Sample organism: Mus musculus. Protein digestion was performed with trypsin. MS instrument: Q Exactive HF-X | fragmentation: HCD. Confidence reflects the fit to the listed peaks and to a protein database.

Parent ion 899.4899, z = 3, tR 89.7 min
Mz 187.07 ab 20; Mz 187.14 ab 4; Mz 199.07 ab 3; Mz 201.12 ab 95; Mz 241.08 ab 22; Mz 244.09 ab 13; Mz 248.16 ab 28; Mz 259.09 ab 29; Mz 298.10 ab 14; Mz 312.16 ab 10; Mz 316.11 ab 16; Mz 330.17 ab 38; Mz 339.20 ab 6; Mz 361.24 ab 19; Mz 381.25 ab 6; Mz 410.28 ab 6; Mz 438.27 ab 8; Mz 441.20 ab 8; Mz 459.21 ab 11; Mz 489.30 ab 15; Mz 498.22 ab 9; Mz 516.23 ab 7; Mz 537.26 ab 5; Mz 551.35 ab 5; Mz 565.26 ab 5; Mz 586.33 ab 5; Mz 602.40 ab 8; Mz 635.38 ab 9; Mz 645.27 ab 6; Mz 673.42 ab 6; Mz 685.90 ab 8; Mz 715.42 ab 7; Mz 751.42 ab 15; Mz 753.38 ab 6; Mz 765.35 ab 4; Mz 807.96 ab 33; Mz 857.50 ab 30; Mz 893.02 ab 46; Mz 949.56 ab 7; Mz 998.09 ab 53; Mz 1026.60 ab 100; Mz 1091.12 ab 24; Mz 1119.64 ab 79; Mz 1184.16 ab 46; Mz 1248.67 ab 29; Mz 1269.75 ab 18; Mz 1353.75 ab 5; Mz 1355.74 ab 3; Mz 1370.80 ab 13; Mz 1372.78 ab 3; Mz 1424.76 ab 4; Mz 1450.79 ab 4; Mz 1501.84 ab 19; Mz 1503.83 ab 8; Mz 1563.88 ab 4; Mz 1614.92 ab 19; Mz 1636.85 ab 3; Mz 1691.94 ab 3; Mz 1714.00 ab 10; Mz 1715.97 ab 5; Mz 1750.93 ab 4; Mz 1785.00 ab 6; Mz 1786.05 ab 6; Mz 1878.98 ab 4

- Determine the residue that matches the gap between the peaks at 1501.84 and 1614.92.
  A gap of 113.08 fits leucine or isoleucine (L/I), residue mass 113.08.

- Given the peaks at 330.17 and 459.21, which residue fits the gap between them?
  The gap amounts to 129.04; the matching residue is glutamate (E) at residue mass 129.04.

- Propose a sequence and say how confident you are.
  SLEEGEGPIAVIMTPTRELALQITK [secure, 99%]

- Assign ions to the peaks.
  1026.60 = y(19)²⁺, 201.12 = b(2), 1119.64 = y(21)²⁺, 998.09 = y(18)²⁺, 893.02 = y(16)²⁺, 1184.16 = y(22)²⁺, 330.17 = b(3), 807.96 = y(14)²⁺, 857.50 = y(15)²⁺, 259.09 = internal EE, 1248.67 = y(23)²⁺, 248.16 = y(2), 1091.12 = y(20)²⁺, 241.08 = internal EE-H2O, 187.07 = internal EG, 1501.84 = y(13), 361.24 = y(3), 1614.92 = y(14), 1269.75 = y(11), 316.11 = internal EEG, 751.42 = y(13)²⁺, 489.30 = y(4), 298.10 = internal EEG-H2O, 244.09 = internal GEG, 1370.80 = y(12), 459.21 = b(4), 312.16 = b(3)-H2O, 1714.00 = y(15), 498.22 = b(5)-H2O, 635.38 = y(11)²⁺, 441.20 = b(4)-H2O, 685.90 = y(12)²⁺, 516.23 = b(5), 949.56 = y(17)²⁺, 339.20 = internal GPIA, 645.27 = b(6), 673.42 = y(6), 381.25 = internal PIAV

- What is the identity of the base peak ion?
  Identity of m/z 1026.60: y(19)²⁺ - the last 19 residues (GPIAVIMTPTRELALQITK), charge 2+.

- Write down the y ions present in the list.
  y2, y3, y4, y6, y11, y12, y13, y14, y15, y16, y17, y18, y19, y20, y21, y22 and y23.

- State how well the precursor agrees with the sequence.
  Since the calculated m/z is 899.4895, the error works out to +0.5 ppm.

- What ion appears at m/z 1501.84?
  The ion at m/z 1501.84 is y(13), corresponding to the last 13 residues (MTPTRELALQITK), charge 1+.